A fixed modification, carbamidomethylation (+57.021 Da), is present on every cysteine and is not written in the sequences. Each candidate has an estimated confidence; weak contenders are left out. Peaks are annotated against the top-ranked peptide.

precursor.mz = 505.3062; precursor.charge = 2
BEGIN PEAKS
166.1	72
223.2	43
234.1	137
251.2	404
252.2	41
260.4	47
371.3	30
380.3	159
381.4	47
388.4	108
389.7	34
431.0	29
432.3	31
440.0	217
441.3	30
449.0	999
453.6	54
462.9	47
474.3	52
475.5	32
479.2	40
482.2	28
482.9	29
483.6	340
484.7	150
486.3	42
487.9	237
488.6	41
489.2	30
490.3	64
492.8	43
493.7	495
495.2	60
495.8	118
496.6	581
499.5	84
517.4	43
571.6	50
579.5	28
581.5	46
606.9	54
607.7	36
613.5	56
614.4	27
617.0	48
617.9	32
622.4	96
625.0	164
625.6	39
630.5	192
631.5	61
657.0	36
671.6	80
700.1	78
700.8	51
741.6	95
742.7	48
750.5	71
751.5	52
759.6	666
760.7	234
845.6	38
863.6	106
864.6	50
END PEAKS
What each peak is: 260.4 y(2) +IK; 388.4 y(3) +K; 517.4 y(4) +E; 630.5 y(5) +L; 759.6 y(6) +E; 449.0 y(7)(2+) +H; 251.2 b(2) +IH; 380.3 b(3) +E; 622.4 b(5) +LE; 750.5 b(6) +K; 863.6 b(7) +I; 613.5 y(5)-NH3; 741.6 y(6)-H2O; 440.0 y(7)-H2O(2+); 845.6 b(7)-H2O; 223.2 a(2); 496.6 p-H2O(2+); 381.4 b(3) iso1; 614.4 y(5)-NH3 iso1; 631.5 y(5) iso1; 742.7 y(6)-H2O iso1; 760.7 y(6) iso1; 864.6 b(7) iso1
Sequence: IHELEKIK (0.99)
Elemental formula: C46H80N12O13
Calculated monoisotopic mass: 1008.5968 Da
Share of listed intensity explained: 58%
Bond coverage: 7 of 7
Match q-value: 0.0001

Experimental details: Sample organism: Mus musculus. Digest: trypsin. Source instrument: LTQ Orbitrap Elite. Low-resolution MS/MS; allow 0.5 m/z on fragment masses.